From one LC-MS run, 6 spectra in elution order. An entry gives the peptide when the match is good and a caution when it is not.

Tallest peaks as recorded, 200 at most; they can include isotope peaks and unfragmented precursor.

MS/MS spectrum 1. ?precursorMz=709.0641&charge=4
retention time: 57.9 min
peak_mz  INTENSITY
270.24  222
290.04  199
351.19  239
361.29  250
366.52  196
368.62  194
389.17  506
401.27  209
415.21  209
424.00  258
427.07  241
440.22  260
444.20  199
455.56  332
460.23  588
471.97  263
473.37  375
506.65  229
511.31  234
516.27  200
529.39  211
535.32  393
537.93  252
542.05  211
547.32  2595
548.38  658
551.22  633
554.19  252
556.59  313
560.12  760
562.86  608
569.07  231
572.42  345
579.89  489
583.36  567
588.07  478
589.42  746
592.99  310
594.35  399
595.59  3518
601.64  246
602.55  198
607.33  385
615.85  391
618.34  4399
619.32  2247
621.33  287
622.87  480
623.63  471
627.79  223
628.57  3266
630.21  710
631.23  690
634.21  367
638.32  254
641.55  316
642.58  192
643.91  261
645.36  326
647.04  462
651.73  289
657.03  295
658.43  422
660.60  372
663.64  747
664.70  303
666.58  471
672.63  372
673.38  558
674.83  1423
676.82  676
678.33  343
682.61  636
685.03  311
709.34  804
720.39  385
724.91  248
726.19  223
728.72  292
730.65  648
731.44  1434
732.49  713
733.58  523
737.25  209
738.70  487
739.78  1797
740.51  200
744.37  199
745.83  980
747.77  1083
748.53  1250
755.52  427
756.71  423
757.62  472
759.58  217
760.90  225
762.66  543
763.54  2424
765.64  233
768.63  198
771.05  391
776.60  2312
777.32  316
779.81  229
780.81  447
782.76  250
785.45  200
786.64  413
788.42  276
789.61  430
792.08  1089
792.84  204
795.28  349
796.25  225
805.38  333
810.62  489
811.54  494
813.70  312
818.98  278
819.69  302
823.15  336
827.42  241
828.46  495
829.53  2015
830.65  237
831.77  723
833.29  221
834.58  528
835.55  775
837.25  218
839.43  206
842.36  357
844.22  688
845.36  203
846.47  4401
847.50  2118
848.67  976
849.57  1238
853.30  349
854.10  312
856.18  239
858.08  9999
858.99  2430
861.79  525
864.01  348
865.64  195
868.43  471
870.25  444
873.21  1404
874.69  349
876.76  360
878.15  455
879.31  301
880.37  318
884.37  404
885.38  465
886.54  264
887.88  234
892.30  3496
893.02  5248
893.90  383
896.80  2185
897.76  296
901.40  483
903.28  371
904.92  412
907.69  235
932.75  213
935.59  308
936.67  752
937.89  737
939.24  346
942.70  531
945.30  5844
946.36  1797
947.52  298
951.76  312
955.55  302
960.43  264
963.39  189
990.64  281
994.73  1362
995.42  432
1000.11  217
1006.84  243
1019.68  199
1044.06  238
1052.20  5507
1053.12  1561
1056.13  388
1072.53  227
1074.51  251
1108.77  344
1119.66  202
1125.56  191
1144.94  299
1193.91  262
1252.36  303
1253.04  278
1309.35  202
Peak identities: 858.08 [b14++], 945.30 [b15++], 1052.20 [b17++], 846.47 [y8], 618.34 [y6], 547.32 [y5], 776.60 [b13++], 619.32 [y6 isotope], 847.50 [y8 isotope], 731.44 [y7], 994.73 [b16++ or y17++], 792.08 [b20+++], 747.77 [b12++], 732.49 [y7 isotope], 548.38 [y5 isotope], 1119.66 [y10]
Ranking: {"NHEMFEGNDKYEGYC[+71.0371]VDLASEIAK": "favoured"}

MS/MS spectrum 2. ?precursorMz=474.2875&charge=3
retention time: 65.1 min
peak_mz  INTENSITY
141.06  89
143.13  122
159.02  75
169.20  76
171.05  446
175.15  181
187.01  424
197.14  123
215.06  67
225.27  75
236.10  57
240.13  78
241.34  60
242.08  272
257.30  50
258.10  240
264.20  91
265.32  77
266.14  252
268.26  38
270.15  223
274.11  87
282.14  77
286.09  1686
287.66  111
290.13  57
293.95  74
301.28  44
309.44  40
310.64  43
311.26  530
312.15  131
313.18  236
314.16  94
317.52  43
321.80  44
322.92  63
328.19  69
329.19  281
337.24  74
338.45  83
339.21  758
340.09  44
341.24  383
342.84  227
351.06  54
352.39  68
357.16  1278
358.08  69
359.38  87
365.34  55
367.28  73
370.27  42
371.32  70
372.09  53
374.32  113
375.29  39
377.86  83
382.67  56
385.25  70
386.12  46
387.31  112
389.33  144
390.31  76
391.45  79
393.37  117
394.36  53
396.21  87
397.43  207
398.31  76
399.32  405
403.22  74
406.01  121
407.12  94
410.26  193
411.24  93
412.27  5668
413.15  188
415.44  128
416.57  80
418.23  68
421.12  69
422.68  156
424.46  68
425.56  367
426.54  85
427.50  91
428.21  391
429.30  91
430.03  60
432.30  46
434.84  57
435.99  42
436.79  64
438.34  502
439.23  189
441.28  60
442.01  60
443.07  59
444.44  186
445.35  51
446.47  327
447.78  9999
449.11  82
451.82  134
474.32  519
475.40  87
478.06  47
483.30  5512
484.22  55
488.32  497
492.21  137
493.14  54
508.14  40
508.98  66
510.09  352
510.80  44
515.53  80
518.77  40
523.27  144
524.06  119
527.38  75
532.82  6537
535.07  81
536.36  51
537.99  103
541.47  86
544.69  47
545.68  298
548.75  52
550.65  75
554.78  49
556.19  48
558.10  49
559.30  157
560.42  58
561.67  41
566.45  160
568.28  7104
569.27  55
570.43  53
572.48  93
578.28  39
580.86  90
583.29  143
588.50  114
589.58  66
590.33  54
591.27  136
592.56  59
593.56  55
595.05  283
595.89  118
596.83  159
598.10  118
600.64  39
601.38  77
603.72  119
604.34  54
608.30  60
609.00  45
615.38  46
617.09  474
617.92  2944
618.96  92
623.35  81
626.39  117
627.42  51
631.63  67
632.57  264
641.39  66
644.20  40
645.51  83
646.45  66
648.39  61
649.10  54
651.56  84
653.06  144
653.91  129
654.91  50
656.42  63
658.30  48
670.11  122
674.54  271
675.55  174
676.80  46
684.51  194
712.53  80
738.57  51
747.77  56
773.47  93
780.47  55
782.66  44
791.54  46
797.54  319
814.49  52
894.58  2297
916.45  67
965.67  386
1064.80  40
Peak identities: 447.78 [y8++], 568.28 [y11++], 532.82 [y10++], 483.30 [y9++], 617.92 [y12++], 894.58 [y8], 286.09 [b3], 357.16 [b4], 339.21 [b4-H2O], 488.32 [y4], 187.01 [b2], 399.32 [y7++], 428.21 [a5], 965.67 [y9], 797.54 [y7], 329.19 [a4], 258.10 [a3], 342.84 [y6++], 358.08 [b4 isotope]
Ranking: {"ADVAVAPLT[-18.0106]ITLVR": "favoured", "ADVAVAPLTIT[-18.0106]LVR": "outside chance"}
Too few site-determining ions to place the modification firmly.

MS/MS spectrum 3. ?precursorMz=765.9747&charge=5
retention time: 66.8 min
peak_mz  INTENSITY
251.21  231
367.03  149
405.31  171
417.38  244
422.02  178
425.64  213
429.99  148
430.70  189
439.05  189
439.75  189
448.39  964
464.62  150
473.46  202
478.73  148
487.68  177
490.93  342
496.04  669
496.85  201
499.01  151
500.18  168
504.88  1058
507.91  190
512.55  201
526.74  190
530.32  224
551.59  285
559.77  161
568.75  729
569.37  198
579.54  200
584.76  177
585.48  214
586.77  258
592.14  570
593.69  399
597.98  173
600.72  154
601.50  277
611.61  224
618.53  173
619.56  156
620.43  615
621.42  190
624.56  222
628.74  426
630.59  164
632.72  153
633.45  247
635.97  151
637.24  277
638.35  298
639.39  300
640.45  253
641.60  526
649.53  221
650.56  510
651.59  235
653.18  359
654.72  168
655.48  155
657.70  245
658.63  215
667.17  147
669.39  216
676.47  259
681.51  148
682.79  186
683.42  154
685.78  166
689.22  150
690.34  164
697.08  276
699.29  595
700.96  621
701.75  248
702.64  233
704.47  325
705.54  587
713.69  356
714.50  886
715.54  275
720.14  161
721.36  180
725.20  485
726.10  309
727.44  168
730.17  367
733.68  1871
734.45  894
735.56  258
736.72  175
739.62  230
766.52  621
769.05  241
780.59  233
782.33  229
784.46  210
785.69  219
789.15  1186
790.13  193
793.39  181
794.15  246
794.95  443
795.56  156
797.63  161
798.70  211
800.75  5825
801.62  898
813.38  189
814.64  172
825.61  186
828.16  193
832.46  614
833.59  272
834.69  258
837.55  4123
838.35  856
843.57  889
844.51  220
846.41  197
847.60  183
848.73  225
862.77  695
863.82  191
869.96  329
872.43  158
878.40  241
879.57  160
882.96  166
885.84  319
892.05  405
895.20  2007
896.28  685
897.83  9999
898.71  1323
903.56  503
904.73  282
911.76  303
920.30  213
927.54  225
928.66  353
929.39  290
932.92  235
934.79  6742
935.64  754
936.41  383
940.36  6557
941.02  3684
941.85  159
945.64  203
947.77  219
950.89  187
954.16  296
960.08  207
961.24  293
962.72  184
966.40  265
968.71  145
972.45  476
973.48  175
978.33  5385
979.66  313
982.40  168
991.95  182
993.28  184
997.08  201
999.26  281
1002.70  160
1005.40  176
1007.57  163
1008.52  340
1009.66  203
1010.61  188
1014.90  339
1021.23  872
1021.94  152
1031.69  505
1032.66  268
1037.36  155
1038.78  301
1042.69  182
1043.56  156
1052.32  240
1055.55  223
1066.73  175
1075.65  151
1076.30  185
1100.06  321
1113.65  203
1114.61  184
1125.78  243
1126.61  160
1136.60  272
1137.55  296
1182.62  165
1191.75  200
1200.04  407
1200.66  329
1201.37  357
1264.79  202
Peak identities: 897.83 [y24+++], 940.36 [y17++ or y25+++], 800.75 [y22+++], 978.33 [y26+++], 895.20 [b8], 789.15 [y14++], 504.88 [b9++], 448.39 [b8++], 843.57 [y23+++], 714.50 [b12++], 1021.23 [y27+++], 896.28 [b8 isotope], 1008.52 [b9], 638.35 [b6], 1136.60 [b10], 251.21 [b2], 927.54 [y8], 530.32 [y4], 1009.66 [b9 isotope]
Ranking: {"LHTN[+0.9840]GNQELQYQPGDHLGVFPGNHEDLVNALIER": "favoured", "LHTNGN[+0.9840]QELQYQPGDHLGVFPGNHEDLVNALIER": "outside chance", "LHTNGNQ[+0.9840]ELQYQPGDHLGVFPGNHEDLVNALIER": "outside chance"}
Too few site-determining ions to place the modification firmly.

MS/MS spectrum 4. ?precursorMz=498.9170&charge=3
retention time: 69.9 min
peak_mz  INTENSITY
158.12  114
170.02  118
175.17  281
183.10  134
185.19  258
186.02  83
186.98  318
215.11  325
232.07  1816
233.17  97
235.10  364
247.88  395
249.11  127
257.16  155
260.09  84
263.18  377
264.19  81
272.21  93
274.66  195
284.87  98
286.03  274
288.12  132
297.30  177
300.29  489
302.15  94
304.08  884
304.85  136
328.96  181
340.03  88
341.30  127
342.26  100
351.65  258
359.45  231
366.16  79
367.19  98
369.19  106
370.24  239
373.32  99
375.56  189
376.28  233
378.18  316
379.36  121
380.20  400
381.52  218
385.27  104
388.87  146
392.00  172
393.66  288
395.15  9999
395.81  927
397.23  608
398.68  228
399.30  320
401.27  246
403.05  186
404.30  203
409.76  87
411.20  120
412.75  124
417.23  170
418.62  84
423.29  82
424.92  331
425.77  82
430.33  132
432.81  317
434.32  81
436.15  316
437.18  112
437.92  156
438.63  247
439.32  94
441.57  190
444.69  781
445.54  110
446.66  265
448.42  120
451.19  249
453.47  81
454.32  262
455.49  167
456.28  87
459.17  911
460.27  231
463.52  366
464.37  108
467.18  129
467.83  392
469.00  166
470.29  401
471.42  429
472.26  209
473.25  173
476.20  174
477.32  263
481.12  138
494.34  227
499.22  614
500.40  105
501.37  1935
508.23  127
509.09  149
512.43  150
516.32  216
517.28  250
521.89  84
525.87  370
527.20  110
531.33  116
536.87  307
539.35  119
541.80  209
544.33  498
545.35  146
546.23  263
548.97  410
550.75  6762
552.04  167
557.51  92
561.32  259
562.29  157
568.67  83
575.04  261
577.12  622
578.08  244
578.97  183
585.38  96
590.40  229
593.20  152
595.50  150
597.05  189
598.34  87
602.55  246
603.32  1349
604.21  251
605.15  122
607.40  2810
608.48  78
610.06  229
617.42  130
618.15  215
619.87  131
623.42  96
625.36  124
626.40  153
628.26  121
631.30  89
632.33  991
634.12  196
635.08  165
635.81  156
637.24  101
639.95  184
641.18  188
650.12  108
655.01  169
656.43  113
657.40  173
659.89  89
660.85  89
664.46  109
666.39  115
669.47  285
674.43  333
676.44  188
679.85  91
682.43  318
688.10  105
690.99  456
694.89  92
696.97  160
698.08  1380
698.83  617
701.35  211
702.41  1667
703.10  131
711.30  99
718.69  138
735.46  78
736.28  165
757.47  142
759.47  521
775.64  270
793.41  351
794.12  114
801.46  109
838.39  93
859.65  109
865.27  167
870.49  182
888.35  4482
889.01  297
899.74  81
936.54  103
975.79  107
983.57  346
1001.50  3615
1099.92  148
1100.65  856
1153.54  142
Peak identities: 395.15 [y3], 550.75 [b10++], 888.35 [b8], 1001.50 [b9], 607.40 [y5], 501.37 [b9++], 232.07 [y2], 702.41 [b6], 603.32 [b5], 632.33 [b11++], 304.08 [y5++], 1100.65 [b10], 759.47 [b7], 300.29 [b2], 793.41 [y7], 175.17 [y1], 604.21 [b5 isotope], 494.34 [y4], 608.48 [y5 isotope]
Ranking: {"IWN[+0.9840]GMVGELVYGR": "probable"}

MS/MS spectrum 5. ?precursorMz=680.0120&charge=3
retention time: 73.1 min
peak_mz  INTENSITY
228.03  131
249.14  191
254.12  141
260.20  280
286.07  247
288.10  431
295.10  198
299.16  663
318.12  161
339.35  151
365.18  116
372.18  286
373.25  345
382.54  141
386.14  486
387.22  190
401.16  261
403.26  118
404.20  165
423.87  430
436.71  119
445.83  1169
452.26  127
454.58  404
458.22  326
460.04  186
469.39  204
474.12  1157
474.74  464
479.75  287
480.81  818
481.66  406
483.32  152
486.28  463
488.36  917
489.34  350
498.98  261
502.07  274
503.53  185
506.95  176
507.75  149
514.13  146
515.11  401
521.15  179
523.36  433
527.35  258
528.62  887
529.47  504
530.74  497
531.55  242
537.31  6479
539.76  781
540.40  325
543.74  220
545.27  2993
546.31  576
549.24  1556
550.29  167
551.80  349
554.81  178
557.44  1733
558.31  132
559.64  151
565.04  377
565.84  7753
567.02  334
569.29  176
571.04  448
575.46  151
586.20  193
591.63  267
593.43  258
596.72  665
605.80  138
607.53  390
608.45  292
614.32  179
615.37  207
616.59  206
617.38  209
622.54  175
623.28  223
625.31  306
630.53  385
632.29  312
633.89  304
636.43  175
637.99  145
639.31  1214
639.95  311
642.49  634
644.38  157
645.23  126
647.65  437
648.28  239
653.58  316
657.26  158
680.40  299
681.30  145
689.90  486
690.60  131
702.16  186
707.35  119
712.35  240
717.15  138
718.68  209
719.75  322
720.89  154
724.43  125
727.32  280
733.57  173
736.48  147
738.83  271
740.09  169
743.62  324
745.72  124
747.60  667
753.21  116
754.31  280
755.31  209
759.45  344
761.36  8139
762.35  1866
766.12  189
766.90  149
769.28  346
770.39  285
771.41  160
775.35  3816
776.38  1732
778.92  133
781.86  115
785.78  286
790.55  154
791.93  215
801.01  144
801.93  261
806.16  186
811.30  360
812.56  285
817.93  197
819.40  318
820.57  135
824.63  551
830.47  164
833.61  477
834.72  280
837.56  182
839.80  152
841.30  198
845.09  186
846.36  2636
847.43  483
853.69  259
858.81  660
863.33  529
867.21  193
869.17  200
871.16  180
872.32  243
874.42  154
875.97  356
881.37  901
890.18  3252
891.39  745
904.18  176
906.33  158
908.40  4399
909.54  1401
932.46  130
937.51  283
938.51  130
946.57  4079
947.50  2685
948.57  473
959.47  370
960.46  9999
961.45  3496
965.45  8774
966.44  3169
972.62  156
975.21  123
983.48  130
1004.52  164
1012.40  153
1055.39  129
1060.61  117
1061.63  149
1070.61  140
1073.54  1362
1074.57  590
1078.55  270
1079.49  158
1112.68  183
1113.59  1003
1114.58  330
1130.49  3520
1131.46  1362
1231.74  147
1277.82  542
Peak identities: 960.46 [b8], 965.45 [y9], 761.36 [y7], 565.84 [b10++], 537.31 [b9++], 908.40 [y8], 946.57 [b17++], 775.35 [b6], 1130.49 [b10], 961.45 [b8 isotope], 890.18 [b16++], 966.44 [y9 isotope], 545.27 [y5], 846.36 [b7], 762.35 [y7 isotope], 776.38 [b6 isotope], 549.24 [b4], 909.54 [y8 isotope], 1073.54 [b9], 1131.46 [b10 isotope], 639.31 [b11++], 474.12 [y9-H2O++], 488.36 [y4], 881.37 [b16-NH3++ or b16-H2O++], 528.62 [b9-H2O++ or b9-NH3++], 480.81 [b8++], 539.76 [y10++], 1074.57 [b9 isotope], 546.31 [y5 isotope], 386.14 [b3], 847.43 [b7 isotope], 489.34 [y4 isotope], 373.25 [y3], 632.29 [y12++], 260.20 [y2], 1078.55 [y10], 550.29 [b4 isotope], 1079.49 [y10 isotope]
Ranking: {"[+27.9949]-GYHYIIANLGFTDGDLLK": "favoured"}

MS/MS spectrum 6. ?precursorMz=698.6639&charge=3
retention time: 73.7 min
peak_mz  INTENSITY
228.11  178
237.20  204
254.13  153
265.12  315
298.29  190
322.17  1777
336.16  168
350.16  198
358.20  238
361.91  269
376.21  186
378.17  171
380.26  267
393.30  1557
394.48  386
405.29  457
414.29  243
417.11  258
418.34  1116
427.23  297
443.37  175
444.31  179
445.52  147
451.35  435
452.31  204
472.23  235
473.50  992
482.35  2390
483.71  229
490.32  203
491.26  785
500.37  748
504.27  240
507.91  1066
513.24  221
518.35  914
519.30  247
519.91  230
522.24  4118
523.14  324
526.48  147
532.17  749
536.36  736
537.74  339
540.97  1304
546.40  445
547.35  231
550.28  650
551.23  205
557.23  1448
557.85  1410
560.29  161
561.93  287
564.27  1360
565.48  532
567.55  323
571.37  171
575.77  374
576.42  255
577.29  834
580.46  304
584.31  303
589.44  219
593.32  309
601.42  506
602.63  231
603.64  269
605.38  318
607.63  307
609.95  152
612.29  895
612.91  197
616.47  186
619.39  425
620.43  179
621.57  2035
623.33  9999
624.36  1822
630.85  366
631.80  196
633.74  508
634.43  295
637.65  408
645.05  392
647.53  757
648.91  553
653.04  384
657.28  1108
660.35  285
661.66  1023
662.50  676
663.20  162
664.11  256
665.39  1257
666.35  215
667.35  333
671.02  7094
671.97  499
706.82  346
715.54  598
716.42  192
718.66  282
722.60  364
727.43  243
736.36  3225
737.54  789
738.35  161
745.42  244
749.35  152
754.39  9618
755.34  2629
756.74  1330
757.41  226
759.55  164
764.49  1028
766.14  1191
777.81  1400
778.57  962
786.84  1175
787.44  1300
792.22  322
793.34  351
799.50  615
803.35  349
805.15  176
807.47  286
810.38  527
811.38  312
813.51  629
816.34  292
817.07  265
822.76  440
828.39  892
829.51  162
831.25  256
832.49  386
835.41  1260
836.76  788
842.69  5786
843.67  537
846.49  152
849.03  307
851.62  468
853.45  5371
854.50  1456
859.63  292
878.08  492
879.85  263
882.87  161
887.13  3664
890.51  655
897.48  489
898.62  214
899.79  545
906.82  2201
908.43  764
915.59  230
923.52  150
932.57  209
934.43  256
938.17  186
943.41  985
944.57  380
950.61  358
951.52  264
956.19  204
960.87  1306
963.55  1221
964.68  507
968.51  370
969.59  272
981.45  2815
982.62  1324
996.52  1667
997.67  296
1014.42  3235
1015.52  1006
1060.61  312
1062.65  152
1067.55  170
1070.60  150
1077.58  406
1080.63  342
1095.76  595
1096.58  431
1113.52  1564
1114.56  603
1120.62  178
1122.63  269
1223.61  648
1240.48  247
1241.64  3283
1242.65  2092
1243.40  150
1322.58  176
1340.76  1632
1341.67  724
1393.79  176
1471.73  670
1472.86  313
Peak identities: 623.33 [y5], 754.39 [y6], 671.02 [b12++], 842.69 [b15-H2O++], 853.45 [y7], 522.24 [y4], 887.13 [b16++], 1241.64 [b11], 1014.42 [b9], 736.36 [b13++], 981.45 [y8], 755.34 [y6 isotope], 1242.65 [b11 isotope], 621.57 [b11++], 624.36 [y5 isotope], 322.17 [y2], 1340.76 [b12], 1113.52 [b10], 393.30 [y3], 854.50 [y7 isotope], 557.23 [b10++], 564.27 [b5], 982.62 [y8 isotope], 960.87 [b17++], 540.97 [y9++], 835.41 [y7-H2O], 665.39 [b6], 963.55 [y8-H2O], 766.14 [y13++], 786.84 [b14++], 507.91 [b9++], 1015.52 [b9 isotope], 943.41 [b8], 612.29 [b11-H2O++], 828.39 [b7], 1341.67 [b12 isotope], 1471.73 [b13], 1114.56 [b10 isotope], 810.38 [b7-H2O], 964.68 [y8-H2O isotope], 394.48 [y3 isotope], 944.57 [b8 isotope], 1080.63 [y9], 523.14 [y4 isotope], 265.12 [a2], 1472.86 [b13 isotope], 811.38 [b7-H2O isotope], 380.26 [b3], 504.27 [y4-H2O], 666.35 [b6 isotope], 829.51 [b7 isotope]
Ranking: {"[+27.9949]-YTSALTYDAVQVMTEAFR": "uncertain", "YTS[+27.9949]ALTYDAVQVMTEAFR": "outside chance", "YT[+27.9949]SALTYDAVQVMTEAFR": "outside chance", "YTSALT[+27.9949]YDAVQVMTEAFR": "outside chance"}
Too few site-determining ions to place the modification firmly.

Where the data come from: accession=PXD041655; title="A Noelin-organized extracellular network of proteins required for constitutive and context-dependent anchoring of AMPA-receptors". Species listed for the study: Mus musculus and Rattus norvegicus. Conditions of this sample: method: Orbitrap Elite, nanoLC-MS/MS, CID top-10, positive; genotype: wild type; treatment: affinity purification with anti-GluA1-4 antibody mix. Peptides were produced with trypsin as the protease. Precursors were fragmented using CID. Low-resolution MS/MS; allow 0.5 m/z on fragment masses.